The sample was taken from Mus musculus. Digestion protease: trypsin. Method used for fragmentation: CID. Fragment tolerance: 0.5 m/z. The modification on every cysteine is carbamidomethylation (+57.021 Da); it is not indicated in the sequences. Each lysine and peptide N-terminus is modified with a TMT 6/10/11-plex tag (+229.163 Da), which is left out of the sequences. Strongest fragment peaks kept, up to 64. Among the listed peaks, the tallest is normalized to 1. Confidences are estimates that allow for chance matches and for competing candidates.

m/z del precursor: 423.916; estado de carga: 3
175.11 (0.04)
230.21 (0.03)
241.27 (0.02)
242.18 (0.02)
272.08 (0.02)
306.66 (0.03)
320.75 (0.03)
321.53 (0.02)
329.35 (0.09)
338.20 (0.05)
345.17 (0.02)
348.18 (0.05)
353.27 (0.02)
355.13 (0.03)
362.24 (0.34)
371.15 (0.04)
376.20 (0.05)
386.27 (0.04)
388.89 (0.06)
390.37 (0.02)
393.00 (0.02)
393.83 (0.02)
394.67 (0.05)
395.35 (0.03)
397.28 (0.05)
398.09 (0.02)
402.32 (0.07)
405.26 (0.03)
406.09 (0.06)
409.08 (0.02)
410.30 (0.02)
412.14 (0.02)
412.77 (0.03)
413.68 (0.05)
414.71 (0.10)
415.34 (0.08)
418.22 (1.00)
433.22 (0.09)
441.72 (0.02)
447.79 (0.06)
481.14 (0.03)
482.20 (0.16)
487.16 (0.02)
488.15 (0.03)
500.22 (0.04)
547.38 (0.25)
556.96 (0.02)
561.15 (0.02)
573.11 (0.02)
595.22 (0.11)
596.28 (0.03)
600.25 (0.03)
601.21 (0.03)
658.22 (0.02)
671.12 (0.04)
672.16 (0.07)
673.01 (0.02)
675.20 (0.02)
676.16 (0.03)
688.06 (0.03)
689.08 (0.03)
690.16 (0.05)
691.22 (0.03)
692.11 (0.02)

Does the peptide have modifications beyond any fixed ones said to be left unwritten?
Modifications to report: none.

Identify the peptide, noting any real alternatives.
DHLQNGK
Assignment confidence: confident

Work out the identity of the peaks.
ion	m/z
p-H2O+++	418.22
b4++	362.24
y3	547.38
b2	482.20
b3	595.22
y2	433.22
y1	376.20
y5++	394.67
b3 isotope	596.28
b1	345.17